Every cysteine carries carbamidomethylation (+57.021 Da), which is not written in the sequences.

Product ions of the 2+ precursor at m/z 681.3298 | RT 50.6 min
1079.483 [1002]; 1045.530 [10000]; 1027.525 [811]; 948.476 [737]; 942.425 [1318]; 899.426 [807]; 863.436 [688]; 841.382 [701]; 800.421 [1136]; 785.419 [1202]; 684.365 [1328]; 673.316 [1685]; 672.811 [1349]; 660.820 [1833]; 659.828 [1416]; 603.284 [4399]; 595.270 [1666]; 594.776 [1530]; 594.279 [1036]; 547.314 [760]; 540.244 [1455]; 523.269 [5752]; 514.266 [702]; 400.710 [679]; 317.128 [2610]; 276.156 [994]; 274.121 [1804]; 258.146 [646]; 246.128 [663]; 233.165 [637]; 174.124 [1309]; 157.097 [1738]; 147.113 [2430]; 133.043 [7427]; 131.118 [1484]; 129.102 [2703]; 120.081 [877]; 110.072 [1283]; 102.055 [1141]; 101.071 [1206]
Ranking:
1) (carb)-LCPYTHGTLEK, probability 99%
PTMs: carbamylation on the N-terminus
Formula: C59H92N16O19S
Share of listed intensity explained: 72%
Backbone bonds with an ion: 8 of 10
Protein: Zinc finger protein 462 (ZNF462, Q96JM2)
Measured neutral mass: 1360.645 Da
Order taken from the database: G7-L9
Explained peaks: 147.113 y(1), 276.156 y(2), 547.314 y(5), 684.365 y(6), 785.419 y(7), 948.476 y(8), 1045.530 y(9), 523.269 y(9)++, 603.284 y(10)++, 157.097 b(1), 317.128 b(2), 258.146 y(2)-H2O, 1027.525 y(9)-H2O, 514.266 y(9)-H2O++, 594.279 y(10)-H2O++, 594.776 y(10)-NH3++, 129.102 a(1), 672.811 precursor-NH3++, 102.055 immonium E, 110.072 immonium H, 133.043 immonium C(cam), 673.316 precursor-NH3++ 13C

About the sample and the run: The sample originates from Homo sapiens. Experimental condition: strain: U2OS; treatment: hydroxyurea; time: 24 h; extract: His10-SUMO-2 conjugate purification (denaturing). Digested with trypsin. Precursor fragmentation: HCD.